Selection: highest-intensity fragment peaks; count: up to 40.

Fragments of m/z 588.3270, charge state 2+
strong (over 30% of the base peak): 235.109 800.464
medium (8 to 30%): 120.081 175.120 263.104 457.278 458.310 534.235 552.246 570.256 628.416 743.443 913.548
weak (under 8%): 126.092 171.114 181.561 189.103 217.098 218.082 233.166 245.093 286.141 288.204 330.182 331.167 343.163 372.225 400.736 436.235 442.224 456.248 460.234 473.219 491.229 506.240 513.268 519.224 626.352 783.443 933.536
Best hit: DK(ac)VGEFK(ac)LR (35%)
Observed mass: 1174.639 Da
Explained peaks:
y1	175.120
y3	458.310
imm(F)	120.081
imm(K(ac)-NH3)	126.092
y2	288.204
b2	286.141

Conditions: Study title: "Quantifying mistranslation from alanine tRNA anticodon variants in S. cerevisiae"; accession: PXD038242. The sample originates from Saccharomyces cerevisiae. Experimental condition: material: cells; medium: medium lacking leucine and uracil. For digestion, trypsin was used. Fragmentation: HCD; instrument: Orbitrap Eclipse.